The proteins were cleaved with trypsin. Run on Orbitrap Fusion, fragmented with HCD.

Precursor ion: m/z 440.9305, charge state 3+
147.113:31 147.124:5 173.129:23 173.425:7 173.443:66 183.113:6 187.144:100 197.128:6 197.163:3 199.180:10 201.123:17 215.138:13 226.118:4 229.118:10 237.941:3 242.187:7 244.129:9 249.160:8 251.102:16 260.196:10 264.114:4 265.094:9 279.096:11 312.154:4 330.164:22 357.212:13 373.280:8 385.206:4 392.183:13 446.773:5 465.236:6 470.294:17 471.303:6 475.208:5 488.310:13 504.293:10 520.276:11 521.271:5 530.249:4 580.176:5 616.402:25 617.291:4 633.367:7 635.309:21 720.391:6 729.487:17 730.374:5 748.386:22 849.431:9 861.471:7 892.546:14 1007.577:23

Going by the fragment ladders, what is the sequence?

From precursor m/z 440.9305 and charge 3+, the neutral mass comes to 1319.770 Da.

The y series is read from the C-terminus and starts from water plus a proton (19.018):
y1 147.113: +128.095 = K
y2 260.196: +113.083 = L/I
y3 373.280: +113.084 = L/I
y4 488.310: +115.030 = D
y5 616.402: +128.092 = K
y6 729.487: +113.085 = L/I
y7 892.546: +163.059 = Y
y8 1007.577: +115.031 = D
Beyond the last y ion, up to the whole peptide (MH+): 313.20 = a gap of unknown composition

Together the steps give (313.20 Da)DYLKDLLK, with each open stretch written as its mass. Read L as L or I.

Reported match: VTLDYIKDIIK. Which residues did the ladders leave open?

VTL weighs 313.200, for the gap of 313.20.
Whole peptide: calculated 1319.770 Da, measured 1319.770.

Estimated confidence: firm
Fragment matches: 147.113 (y1); 173.129 (a2); 183.113 (b2-H2O); 187.144 (y3++); 197.128 (int. TL-H2O); 201.123 (b2); 215.138 (int. TL); 229.118 (int. LD); 242.187 (y2-H2O); 244.129 (int. KD); 251.102 (int. DY-CO); 260.196 (y2); 279.096 (int. DY); 312.154 (int. TLD-H2O); 330.164 (int. TLD); 357.212 (int. IKD); 373.280 (y3); 392.183 (int. LDY); 470.294 (y4-H2O); 488.310 (y4); 504.293 (y8++); 520.276 (int. DYIK); 616.402 (y5); 729.487 (y6); 892.546 (y7); 1007.577 (y8)